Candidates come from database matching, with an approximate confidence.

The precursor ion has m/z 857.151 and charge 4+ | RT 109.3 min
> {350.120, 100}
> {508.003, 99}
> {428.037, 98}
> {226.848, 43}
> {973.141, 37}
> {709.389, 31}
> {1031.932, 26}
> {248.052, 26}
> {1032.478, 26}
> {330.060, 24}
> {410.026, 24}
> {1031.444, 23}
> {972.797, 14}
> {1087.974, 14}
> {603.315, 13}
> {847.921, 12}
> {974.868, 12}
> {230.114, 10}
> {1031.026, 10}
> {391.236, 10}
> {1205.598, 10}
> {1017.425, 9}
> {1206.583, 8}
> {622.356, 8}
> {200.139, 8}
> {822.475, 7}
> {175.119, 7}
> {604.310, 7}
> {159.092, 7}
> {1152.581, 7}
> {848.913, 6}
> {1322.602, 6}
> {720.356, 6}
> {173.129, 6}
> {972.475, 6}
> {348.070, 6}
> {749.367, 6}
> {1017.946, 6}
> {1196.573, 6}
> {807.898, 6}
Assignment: NDYDQTHTPMFHQM(ox)EGLIVDTNISFTNLK [0.45]; else NDYDQTHTPM(ox)FHQMEGLIVDTNISFTNLK [0.45]
Protein: Phenylalanine--tRNA ligase alpha subunit (pheS, P67037)
Taxon: Escherichia coli
Labelled peaks (first sequence): 622.36 [y5] | 709.39 [y6] | 822.48 [y7] | 974.87 [b16(2+)] | 1031.44 [b17(2+)] | 1087.97 [b18(2+)] | 1152.58 [y10]

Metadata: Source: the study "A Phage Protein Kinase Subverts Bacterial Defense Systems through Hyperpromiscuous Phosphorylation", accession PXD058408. Species sampled: Escherichia coli. Experimental condition: material: cells. The digestion used trypsin. Precursor fragmentation: HCD.